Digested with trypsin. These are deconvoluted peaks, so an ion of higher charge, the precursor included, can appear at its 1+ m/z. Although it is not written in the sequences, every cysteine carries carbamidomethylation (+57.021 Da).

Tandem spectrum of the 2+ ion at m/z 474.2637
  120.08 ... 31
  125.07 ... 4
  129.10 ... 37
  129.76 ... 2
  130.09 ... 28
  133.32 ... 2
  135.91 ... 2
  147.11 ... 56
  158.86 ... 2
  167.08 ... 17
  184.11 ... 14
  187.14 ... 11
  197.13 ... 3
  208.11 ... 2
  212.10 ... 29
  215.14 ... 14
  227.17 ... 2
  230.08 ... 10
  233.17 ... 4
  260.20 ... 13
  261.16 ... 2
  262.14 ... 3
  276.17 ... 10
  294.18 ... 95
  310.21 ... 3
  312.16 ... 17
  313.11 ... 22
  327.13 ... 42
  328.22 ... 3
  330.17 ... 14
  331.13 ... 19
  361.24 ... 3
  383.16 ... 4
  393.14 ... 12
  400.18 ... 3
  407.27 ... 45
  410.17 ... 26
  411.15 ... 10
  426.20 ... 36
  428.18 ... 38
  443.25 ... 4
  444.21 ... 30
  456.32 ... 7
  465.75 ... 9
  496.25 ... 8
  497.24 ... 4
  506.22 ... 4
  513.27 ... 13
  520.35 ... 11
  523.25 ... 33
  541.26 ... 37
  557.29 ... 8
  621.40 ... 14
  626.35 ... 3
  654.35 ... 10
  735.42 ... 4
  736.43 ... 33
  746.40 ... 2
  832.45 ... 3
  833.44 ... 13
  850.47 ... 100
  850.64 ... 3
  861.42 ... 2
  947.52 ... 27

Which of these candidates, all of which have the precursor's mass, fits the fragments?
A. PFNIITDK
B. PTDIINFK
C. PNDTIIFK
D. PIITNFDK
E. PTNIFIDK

Which one? C, PNDTIIFK.

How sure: very high
Assignments: 120.08 -> immonium F, 129.10 -> y1-H2O, 130.09 -> y1-NH3, 147.11 -> y1, 184.11 -> a2, 187.14 -> internal-TI-CO, 197.13 -> internal-TI-H2O, 212.10 -> b2, 215.14 -> internal-TI, 227.17 -> internal-II, 230.08 -> internal-ND, 233.17 -> internal-IF-CO, 261.16 -> internal-IF, 276.17 -> y2-H2O, 294.18 -> y2, 312.16 -> internal-DTI-H2O, 313.11 -> internal-NDT-H2O, 327.13 -> b3, 328.22 -> internal-TII, 330.17 -> internal-DTI, 331.13 -> internal-NDT, 400.18 -> a4, 407.27 -> y3, 410.17 -> b4-H2O, 411.15 -> b4-NH3, 428.18 -> b4, 443.25 -> internal-DTII, 444.21 -> internal-NDTI, 465.75 -> parent-NH3++, 513.27 -> a5, 520.35 -> y4, 523.25 -> b5-H2O, 541.26 -> b5, 621.40 -> y5, 626.35 -> a6, 654.35 -> b6, 736.43 -> y6, 832.45 -> y7-H2O, 833.44 -> y7-NH3, 850.47 -> y7, 947.52 -> parent